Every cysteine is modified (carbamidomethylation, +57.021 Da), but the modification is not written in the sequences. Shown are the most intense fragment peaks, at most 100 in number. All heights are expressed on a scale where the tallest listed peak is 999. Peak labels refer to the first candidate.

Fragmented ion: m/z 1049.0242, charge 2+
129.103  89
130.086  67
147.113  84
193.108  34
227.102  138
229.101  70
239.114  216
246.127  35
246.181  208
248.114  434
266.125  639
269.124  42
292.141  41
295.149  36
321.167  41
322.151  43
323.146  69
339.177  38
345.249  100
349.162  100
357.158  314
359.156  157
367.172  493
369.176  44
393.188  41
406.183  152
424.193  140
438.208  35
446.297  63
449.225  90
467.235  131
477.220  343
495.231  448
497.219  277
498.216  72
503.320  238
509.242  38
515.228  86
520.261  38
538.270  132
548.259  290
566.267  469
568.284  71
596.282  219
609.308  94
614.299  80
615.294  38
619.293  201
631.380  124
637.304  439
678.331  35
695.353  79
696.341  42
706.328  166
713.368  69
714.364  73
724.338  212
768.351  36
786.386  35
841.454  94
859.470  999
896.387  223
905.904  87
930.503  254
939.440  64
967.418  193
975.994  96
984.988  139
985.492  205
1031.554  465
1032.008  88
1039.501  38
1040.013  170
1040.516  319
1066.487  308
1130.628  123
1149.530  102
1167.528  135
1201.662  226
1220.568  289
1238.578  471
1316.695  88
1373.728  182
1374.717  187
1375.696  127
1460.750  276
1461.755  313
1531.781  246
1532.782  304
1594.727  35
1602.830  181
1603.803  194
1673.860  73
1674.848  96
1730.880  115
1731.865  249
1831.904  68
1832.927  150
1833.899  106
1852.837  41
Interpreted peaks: {"147.11": "y1", "246.18": "y2", "345.25": "y3", "446.30": "y4", "503.32": "y5", "631.38": "y6", "859.47": "y8", "930.50": "y9", "1031.55": "y10", "1130.63": "y11", "1201.66": "y12", "1316.70": "y13", "1373.73": "y14", "1460.75": "y15", "1531.78": "y16", "1602.83": "y17", "1673.86": "y18", "1730.88": "y19", "1831.90": "y20", "984.99": "y21++", "266.13": "b3", "367.17": "b4", "424.19": "b5", "495.23": "b6", "566.27": "b7", "637.30": "b8", "724.34": "b9", "896.39": "b11", "967.42": "b12", "1066.49": "b13", "1167.53": "b14", "1238.58": "b15", "1594.73": "b18", "129.10": "y1-H2O", "130.09": "y1-NH3", "841.45": "y8-H2O", "248.11": "b3-H2O", "349.16": "b4-H2O", "406.18": "b5-H2O", "477.22": "b6-H2O", "548.26": "b7-H2O", "619.29": "b8-H2O", "706.33": "b9-H2O", "1149.53": "b14-H2O", "1220.57": "b15-H2O", "339.18": "a4", "467.24": "a6", "538.27": "a7", "609.31": "a8", "696.34": "a9", "939.44": "a12", "1040.01": "p-H2O++", "1040.52": "p-NH3++", "229.10": "PM internal", "239.11": "HT internal", "357.16": "PMQ internal", "515.23": "PMQGT internal", "614.30": "PMQGTV internal", "615.29": "PMQGTV internal isotope", "985.49": "y21++ isotope", "1374.72": "y14 isotope", "1461.76": "y15 isotope", "1532.78": "y16 isotope", "1674.85": "y18 isotope"}
Interpretation: GAHTGAAASGDAVTAPMQGTVVK
Reliability: 0.99
Mass error: +0.9 ppm | Bonds covered: 20 of 22 | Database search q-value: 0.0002 | Organism: Mycobacterium tuberculosis

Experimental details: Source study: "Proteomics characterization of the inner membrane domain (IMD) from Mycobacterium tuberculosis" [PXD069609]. The material is from Mycobacterium tuberculosis TBR27. Sample conditions: material: inner membrane domain fraction; medium: Middlebrook 7H9 with OADC. The peptides result from digestion with trypsin. The spectra were recorded on Q Exactive.